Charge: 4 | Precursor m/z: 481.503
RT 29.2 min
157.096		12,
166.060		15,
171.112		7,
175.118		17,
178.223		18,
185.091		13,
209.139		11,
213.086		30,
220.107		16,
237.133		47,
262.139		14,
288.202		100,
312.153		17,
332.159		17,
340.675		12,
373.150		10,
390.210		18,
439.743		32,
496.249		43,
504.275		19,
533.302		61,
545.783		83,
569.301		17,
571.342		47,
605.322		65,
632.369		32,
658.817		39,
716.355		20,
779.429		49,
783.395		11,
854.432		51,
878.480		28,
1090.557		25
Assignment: VHASRLDVPDVETTDIR, 99%
Formula: C81H135N25O29 | Monoisotopic mass: 1921.9858 Da | Share of listed intensity explained: 53% | Neutral mass: 1921.983 Da
Peak assignments:
y(1): 175.12
y(2): 288.20
y(4): 504.28
y(5): 605.32
b(2): 237.13
b(7)^2+: 390.21
b(8): 878.48
b(8)^2+: 439.74
b(10): 1090.56
b(10)^2+: 545.78
y(6)-H2O: 716.36
a(2): 209.14
int(PD-CO): 185.09
int(PD): 213.09
int(DVP): 312.15

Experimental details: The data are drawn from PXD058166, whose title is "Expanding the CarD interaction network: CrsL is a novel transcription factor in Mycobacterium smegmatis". Taxon: Mycolicibacterium smegmatis. The sample: material: cells; genotype: wild type (untagged); time: stationary phase (24 h); medium: Middlebrook 7H9 with 0.2% glycerol and 0.05% Tween 80; extract: anti-FLAG immunoprecipitation eluate. The sample was digested using trypsin. The peptide ions were fragmented by HCD; the mass spectrometer was Orbitrap Fusion Lumos.